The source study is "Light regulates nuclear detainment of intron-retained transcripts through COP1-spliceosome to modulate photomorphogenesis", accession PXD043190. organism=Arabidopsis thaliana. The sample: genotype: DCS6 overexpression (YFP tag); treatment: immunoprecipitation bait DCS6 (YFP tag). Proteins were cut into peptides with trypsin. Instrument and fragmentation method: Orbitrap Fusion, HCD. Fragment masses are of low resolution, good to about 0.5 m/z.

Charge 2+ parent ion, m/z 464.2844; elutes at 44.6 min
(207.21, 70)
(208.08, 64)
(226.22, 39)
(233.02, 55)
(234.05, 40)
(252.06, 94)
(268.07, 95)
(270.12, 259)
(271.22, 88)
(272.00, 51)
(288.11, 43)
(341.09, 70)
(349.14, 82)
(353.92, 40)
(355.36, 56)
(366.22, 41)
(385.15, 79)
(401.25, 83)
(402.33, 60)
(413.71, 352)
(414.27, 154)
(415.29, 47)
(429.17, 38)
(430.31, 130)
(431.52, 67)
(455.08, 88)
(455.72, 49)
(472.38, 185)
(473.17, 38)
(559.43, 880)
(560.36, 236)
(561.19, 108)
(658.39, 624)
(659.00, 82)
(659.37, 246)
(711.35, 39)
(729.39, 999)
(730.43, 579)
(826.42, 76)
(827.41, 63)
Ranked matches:
1. TPAVSAIIR (99%)
PTMs: none
Chemical formula: C41H74N12O12
Error: -0.7 ppm
Bonds covered: 7 of 8
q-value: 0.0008
Neutral mass: 926.554 Da
Cleavage: one end was not made by the enzyme
Order not fixed by the main ion series: I8-R9
Peaks accounted for:
y2+: 288.11
y3+: 401.25
y4+: 472.38
y5+: 559.43
y6+: 658.39
y7+: 729.39
y8+: 826.42
y8++: 413.71
b3+: 270.12
y7-H2O+: 711.35
b3-H2O+: 252.06
precursor-H2O++: 455.08
y5+ isotope: 560.36
y7+ isotope: 730.43